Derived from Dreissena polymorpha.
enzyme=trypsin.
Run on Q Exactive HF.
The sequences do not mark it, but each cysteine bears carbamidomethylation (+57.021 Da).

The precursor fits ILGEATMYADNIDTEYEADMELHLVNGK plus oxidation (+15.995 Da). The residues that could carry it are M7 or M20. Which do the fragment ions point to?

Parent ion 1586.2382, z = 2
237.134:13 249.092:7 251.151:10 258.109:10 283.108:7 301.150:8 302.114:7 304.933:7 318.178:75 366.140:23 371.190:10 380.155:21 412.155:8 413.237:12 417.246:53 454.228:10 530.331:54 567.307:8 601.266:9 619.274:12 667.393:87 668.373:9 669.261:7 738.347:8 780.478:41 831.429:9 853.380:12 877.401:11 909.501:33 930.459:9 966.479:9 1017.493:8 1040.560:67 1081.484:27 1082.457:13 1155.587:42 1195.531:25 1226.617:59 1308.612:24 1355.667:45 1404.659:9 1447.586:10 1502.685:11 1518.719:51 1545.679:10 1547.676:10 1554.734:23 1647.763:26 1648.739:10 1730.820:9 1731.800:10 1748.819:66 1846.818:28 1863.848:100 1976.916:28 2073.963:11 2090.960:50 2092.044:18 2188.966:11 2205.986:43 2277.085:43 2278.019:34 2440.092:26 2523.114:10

There is a fit between y9 at 1040.560, y15 at 1748.819 and y16 at 1863.848 and M7, and none between y9 at 1040.560, y15 at 1748.819 and y16 at 1863.848 and M20. ILGEATM(ox)YADNIDTEYEADMELHLVNGK, modified at M7.

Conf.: good, 90%
Assignments:
1863.848	y16
667.393	y6
318.178	y3
1040.560	y9
1748.819	y15
1226.617	y11
530.331	y5
417.246	y4
1518.719	y13
2090.960	y18
1355.667	y12
2205.986	y19
1155.587	y10
780.478	y7
909.501	y8
1846.818	y16-17
1976.916	y17
1081.484	b10
1647.763	y14
2440.092	y21
1195.531	b11
1308.612	b12
413.237	b4
2188.966	y19-17
2073.963	y18-17
877.401	b8-18
258.109	GEA internal
251.151	LH internal
1731.800	y15-17
371.190	LGEA internal
1730.820	y15-18
831.429	b8-64
966.479	b9
1017.493	b10-64
412.155	TM(ox)Y internal
567.307	b6-18
301.150	y3-17
249.092	TM(ox) internal